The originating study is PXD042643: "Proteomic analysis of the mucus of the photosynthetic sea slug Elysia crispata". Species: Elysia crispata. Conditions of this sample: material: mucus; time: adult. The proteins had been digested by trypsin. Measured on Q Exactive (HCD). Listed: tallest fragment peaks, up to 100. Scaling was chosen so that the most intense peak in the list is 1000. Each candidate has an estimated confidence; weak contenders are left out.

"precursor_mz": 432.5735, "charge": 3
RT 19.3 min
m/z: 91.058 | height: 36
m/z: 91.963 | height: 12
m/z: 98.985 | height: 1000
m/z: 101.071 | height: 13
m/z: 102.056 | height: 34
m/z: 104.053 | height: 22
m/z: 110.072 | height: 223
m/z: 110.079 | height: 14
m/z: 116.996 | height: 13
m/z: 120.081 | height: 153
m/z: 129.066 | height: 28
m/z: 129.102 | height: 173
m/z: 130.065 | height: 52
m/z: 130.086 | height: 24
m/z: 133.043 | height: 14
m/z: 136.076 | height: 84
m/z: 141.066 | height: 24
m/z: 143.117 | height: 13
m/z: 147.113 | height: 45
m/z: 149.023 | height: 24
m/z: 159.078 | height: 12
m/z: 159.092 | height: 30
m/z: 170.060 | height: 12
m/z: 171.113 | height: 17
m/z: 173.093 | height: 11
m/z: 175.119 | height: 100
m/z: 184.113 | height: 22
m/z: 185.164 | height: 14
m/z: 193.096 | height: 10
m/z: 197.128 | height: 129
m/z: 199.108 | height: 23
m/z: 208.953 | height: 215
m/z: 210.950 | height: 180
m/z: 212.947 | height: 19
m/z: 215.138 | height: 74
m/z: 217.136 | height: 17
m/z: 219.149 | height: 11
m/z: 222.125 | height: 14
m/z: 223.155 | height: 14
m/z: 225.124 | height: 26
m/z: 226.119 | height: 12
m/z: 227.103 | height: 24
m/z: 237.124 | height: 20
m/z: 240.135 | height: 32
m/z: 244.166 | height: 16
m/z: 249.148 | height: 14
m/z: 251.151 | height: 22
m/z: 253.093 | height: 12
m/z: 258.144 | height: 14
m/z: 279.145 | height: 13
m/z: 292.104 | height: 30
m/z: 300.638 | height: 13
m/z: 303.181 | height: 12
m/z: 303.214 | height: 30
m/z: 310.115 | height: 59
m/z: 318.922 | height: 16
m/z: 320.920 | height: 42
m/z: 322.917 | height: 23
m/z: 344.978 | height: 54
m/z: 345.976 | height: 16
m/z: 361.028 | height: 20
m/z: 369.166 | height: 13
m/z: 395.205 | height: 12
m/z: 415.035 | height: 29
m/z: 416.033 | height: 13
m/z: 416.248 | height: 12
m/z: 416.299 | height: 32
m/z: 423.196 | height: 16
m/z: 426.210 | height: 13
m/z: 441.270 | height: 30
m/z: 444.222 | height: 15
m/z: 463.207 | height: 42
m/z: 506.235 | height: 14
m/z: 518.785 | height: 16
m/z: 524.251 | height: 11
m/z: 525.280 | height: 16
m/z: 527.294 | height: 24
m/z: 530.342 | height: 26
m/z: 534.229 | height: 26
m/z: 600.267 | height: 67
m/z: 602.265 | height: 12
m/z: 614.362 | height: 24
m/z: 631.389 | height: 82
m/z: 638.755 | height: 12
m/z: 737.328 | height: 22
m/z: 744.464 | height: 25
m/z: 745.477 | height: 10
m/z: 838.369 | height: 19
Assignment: ELGDHITNLKR
Confidence: secure, 99%
PTMs: none; Chemical formula: C55H94N18O18; Monoisotopic mass: 1294.6993 Da; Precursor error: -0.5 ppm; Measured neutral mass: 1294.699 Da
Fragment matches: a1 = 102.06, imm H = 110.07, y1 = 175.12, a2 = 215.14, b2-H2O = 225.12, y2 = 303.21, y3 = 416.30, y7^2 = 441.27, y9-NH3^2 = 518.79, y9^2 = 527.29, y4 = 530.34, b5-H2O = 534.23, y5-NH3 = 614.36, y5 = 631.39